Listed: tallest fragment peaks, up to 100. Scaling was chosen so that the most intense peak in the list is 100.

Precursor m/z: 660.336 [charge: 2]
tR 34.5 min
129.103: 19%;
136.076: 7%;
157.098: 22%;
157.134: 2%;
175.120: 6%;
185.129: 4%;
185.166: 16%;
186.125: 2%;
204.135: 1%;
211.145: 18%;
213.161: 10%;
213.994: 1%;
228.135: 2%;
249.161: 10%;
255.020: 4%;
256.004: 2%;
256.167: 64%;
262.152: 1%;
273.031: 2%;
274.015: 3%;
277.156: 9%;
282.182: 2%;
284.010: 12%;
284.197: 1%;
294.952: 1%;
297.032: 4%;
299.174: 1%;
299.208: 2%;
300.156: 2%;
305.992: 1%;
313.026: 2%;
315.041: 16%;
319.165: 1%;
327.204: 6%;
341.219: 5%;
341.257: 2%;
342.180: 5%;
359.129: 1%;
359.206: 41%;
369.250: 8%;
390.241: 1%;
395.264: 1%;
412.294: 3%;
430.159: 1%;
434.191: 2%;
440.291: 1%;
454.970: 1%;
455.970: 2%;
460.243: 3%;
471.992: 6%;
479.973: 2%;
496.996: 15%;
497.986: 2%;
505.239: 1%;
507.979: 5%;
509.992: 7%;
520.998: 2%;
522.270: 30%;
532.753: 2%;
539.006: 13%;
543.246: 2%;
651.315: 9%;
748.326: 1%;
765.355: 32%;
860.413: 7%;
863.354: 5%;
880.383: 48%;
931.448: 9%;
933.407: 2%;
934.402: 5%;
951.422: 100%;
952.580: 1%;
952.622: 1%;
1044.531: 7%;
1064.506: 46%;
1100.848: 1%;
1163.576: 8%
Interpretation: GVVIADNEYPSR
Probability correct: 99%
Mods: none | Chemical formula: C57H90N16O20 | Protein match: Synaptobrevin homolog YKT6 (YKT6, O15498) | Location: 77-88 | Taxon: Homo sapiens | Observed mass: 1318.657 Da | Order not shown by the fragments: G1-V2
Ion assignments: a2 129.103, Y immonium 136.076, b2 157.098, internal IA-CO 157.134, y1 175.120, internal IA 185.129, internal VI-CO 185.166, internal VI 213.161, b3 256.167, y2 262.152, internal VIA 284.197, internal IAD 300.156, a4 341.257, y3-NH3 342.180, y3 359.206, b4 369.250, a5 412.294, internal ADNE 430.159, b5 440.291, y4-NH3 505.239, y4 522.270, y9^2 532.753, y5 651.315, y6-NH3 748.326, y6 765.355, y7-NH3 863.354, y7 880.383, y8-H2O 933.407, y8-NH3 934.402, y8 951.422, y9 1064.506, y10 1163.576

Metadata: The sample material stems from Homo sapiens. MS/MS fragmentation: HCD.